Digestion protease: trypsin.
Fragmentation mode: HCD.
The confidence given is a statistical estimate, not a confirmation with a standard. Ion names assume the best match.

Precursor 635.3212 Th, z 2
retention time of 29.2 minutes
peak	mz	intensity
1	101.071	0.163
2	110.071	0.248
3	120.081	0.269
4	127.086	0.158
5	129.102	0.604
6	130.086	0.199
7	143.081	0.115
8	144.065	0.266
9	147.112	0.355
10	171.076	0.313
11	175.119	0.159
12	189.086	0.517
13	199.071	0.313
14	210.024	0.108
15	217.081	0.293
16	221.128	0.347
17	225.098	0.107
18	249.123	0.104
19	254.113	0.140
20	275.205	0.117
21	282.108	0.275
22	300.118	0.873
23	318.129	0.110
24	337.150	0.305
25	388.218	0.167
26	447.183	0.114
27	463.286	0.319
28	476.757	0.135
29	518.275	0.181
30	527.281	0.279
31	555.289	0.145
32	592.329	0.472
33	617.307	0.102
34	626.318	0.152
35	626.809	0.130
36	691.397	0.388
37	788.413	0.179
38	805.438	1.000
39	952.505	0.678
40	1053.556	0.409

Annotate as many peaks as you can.
120.081 is imm(F), 129.102 is y1-H2O, 130.086 is y1-NH3, 147.112 is y1, 189.086 is a2, 199.071 is b2-H2O, 217.081 is b2, 221.128 is internal-TF-CO, 249.123 is internal-TF, 275.205 is y2, 300.118 is b3-H2O, 318.129 is b3, 447.183 is b4-H2O, 463.286 is y4, 476.757 is y8 2+, 518.275 is y9-H2O 2+, 527.281 is y9 2+, 592.329 is y5, 626.318 is p-H2O 2+, 626.809 is p-NH3 2+, 691.397 is y6, 788.413 is y7-NH3, 805.438 is y7, 952.505 is y8, 1053.556 is y9

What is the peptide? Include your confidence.
N[+0.9840]TTFNVESTKK
Match probability: 99%
Runners-up: n/a

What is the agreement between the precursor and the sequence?
The expected m/z is 635.3197, making the error +2.4 ppm.

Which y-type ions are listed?
y1, y2, y4, y5, y6, y7, y8 and y9.

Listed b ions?
b2 and b3.